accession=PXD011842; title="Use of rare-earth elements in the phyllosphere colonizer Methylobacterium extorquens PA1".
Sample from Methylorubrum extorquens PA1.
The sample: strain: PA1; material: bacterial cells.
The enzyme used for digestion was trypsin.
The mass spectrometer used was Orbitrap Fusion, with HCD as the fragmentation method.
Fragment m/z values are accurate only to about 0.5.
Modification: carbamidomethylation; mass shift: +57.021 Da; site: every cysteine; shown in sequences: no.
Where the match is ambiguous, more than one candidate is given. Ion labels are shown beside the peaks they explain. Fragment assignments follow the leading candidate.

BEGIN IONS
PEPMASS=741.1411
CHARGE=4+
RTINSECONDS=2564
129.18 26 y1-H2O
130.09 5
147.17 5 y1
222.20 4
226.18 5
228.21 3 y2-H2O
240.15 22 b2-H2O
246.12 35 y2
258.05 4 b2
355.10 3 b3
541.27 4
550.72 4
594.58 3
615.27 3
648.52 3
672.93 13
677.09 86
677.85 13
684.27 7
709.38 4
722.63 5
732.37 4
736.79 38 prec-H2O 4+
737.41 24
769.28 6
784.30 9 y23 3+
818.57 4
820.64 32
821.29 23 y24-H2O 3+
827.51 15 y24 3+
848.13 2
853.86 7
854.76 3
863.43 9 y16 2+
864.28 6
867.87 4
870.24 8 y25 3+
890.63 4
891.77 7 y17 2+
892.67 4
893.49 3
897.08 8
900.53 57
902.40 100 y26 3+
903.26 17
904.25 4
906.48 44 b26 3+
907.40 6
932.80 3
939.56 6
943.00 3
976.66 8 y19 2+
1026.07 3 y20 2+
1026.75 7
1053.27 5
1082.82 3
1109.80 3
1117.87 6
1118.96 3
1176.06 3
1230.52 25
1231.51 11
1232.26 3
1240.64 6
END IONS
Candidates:
1. EKPQEGEIVAVGPGARDEQGRVNALDVK (confidence 98%)
Modified residues: none
Molecular formula: C125H209N39O44
Calculated mass: 2960.5316 Da
Precursor mass error: +1.3 ppm
Share of listed intensity explained: 45%
Bonds covered: 10 of 27
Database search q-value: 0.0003